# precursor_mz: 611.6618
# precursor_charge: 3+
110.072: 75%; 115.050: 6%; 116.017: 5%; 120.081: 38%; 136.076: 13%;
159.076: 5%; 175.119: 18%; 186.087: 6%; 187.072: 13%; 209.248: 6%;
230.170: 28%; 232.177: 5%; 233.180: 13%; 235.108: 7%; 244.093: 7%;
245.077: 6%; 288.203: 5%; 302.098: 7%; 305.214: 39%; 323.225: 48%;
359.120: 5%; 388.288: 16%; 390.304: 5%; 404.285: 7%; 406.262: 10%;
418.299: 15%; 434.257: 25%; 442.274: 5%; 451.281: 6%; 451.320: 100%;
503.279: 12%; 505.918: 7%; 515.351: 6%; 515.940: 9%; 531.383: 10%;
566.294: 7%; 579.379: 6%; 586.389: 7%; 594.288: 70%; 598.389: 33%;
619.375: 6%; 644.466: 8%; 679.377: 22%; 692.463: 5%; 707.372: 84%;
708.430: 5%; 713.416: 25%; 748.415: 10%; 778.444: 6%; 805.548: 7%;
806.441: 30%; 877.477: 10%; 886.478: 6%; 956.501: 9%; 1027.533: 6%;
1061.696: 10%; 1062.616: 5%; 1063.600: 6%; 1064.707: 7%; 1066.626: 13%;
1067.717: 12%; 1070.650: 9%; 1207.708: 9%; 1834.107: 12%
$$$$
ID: [+304.2071]-EC[+57.0215]LVAGGEDFK[+304.2071]
P(correct): 99%
PTMs: a TMTpro tag on the N-terminus, carbamidomethylation on C2 and a TMTpro tag on K11 | Formula: C68[13C]14H131N15[15N]4O25S | Backbone bonds with an ion: 8 of 10 | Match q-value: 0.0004 | From protein: Serine-threonine kinase receptor-associated protein (STRAP, A0A9F2QAQ3) | Position in protein: 236-246 | Species: Python bivittatus | Precursor neutral mass: 1831.964 Da
Annotation: 115.050 int. GG; 120.081 Imm-F; 159.076 int. GE-CO; 186.087 int. AGG; 187.072 int. GE; 244.093 int. GGE; 245.077 int. ED; 302.098 int. GED; 305.214 cleaved tag; 359.120 int. GGED; 406.262 a1; 434.257 b1; 451.320 y1; 566.294 a2; 594.288 b2; 598.389 y2; 679.377 a3; 707.372 b3; 713.416 y3; 778.444 a4; 806.441 b4; 877.477 b5; 956.501 y6; 1027.533 y7

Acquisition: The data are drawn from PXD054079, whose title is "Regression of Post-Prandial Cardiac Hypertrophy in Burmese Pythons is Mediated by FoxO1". The biological material was derived from Python bivittatus. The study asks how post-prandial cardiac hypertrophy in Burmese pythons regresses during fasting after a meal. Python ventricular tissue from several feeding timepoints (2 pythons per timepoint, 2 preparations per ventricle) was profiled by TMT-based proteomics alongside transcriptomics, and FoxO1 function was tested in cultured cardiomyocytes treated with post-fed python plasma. Protease used: trypsin. Spectra from Q Exactive HF-X. Fragment peaks have been charge-reduced to 1+ wherever their charge could be determined.